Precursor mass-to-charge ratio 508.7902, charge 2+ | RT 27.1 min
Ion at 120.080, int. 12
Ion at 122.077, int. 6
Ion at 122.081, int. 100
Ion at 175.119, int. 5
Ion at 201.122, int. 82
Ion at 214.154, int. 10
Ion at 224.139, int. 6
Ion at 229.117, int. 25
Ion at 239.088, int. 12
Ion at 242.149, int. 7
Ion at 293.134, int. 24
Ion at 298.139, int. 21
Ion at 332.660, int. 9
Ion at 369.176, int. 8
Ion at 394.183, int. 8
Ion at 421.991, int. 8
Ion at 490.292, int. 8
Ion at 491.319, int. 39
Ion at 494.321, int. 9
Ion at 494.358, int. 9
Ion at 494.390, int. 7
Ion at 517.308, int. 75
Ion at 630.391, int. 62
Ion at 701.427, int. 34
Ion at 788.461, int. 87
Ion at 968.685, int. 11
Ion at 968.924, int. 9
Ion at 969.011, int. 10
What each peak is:
ion	m/z
y1 +R	175.119
y5	517.308
y6 +L	630.391
y7 +A	701.427
y8 +S	788.461
b2 +DL	229.117
b3-H2O	298.139
b4-H2O	369.176
a2	201.122
ALG internal	242.149
Candidates:
1. DLSALGSVVR	0.99
Mods: none; Intensity explained: 58%; Protein: DNA sliding clamp PCNA (SS50377_18603, V6LBE1); Protein positions: 156-165; Measured neutral mass: 1015.566 Da; Order not shown by the fragments: D1-L2, G6-V9

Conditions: Derived from Spironucleus salmonicida. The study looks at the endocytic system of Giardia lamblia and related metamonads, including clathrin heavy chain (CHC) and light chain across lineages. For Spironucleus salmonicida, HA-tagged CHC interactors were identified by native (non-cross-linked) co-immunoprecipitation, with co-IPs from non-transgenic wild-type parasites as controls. Experimental condition: extract: native anti-HA co-immunoprecipitation eluate. The proteins underwent trypsin digestion. Measurements were performed with Orbitrap Fusion Lumos as the instrument.